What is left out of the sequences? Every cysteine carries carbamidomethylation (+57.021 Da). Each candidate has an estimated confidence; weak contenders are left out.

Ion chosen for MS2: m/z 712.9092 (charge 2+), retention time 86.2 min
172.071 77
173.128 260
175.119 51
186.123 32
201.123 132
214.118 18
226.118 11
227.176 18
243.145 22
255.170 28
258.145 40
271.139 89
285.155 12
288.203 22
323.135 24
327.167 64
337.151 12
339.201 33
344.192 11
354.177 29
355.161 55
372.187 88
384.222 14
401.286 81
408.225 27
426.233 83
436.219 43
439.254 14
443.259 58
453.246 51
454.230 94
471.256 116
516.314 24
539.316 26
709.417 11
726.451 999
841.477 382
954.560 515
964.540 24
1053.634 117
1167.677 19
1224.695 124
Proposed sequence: SLGNVIDPLDIIR
Confidence: 0.99
Could also be: none close
Mods: none
Theoretical neutral mass: 1423.8035 Da
Mass error: +0.3 ppm
Bond coverage: 10 of 12
Protein match: Valine--tRNA ligase, mitochondrial (SMACR_05409, A0A8S8ZMW2)
Protein positions: 689-701
Species: Sordaria macrospora
Observed mass: 1423.804 Da
Identified fragments:
* 172.071 = int. GN
* 173.128 = a2
* 175.119 = y1
* 186.123 = int. NV-CO
* 201.123 = b2
* 214.118 = int. NV
* 227.176 = int. II
* 258.145 = b3
* 271.139 = int. GNV
* 285.155 = int. LGN
* 288.203 = y2
* 344.192 = a4
* 354.177 = b4-H2O
* 355.161 = b4-NH3
* 372.187 = b4
* 384.222 = int. LGNV
* 401.286 = y3
* 439.254 = int. IDPL
* 443.259 = a5
* 453.246 = b5-H2O
* 454.230 = b5-NH3
* 471.256 = b5
* 516.314 = y4
* 726.451 = y6
* 841.477 = y7
* 954.560 = y8
* 1053.634 = y9
* 1167.677 = y10
* 1224.695 = y11

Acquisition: The sample was sourced from Sordaria macrospora. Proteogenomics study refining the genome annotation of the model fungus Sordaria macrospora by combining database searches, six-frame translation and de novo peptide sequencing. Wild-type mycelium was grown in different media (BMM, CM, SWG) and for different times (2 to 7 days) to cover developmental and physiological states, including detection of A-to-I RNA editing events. Recorded for this sample: strain: R19027 (wild type); genotype: wild type; genome: PRJNA391581; material: mycelium; time: 7 days; medium: BMM liquid medium; method: trypsin digestion, pH 8. Protease used: trypsin.